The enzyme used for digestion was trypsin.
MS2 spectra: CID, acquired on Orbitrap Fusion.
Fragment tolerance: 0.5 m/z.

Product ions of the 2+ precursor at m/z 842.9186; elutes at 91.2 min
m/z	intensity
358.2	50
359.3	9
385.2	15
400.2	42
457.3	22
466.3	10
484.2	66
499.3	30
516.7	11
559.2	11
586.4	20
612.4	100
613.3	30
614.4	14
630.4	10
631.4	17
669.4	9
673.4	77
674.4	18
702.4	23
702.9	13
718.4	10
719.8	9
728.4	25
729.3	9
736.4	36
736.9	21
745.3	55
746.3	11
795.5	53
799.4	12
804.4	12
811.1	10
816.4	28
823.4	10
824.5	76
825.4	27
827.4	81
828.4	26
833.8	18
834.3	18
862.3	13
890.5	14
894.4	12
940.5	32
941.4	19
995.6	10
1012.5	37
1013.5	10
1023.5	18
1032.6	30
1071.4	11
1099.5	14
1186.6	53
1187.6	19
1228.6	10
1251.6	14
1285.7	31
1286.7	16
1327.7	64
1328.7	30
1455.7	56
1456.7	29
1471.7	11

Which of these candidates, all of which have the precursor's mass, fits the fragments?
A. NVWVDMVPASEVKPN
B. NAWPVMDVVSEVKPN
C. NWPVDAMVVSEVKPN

A, that is, NVWVDMVPASEVKPN. Matched fragment ions of the b and y series: 20 for A, 11 for B and 11 for C.

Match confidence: 0.99
Labelled peaks:
y3: 358.2
y3 M+1: 359.3
b3: 400.2
y4: 457.3
b4: 499.3
y5: 586.4
b5: 614.4
y6: 673.4
y6 M+1: 674.4
b6-NH3 or b13++: 728.4
y13++: 736.4
b6: 745.3
b6 M+1: 746.3
a7: 816.4
y8-H2O: 823.4
precursor-H2O++: 833.8
y9: 940.5
b9: 1012.5
b9 M+1: 1013.5
y10 or a10: 1071.4
b10: 1099.5
y11: 1186.6
y11 M+1: 1187.6
b11: 1228.6
y12: 1285.7
y12 M+1: 1286.7
b12: 1327.7
b12 M+1: 1328.7
b13: 1455.7
b13 M+1: 1456.7
y13: 1471.7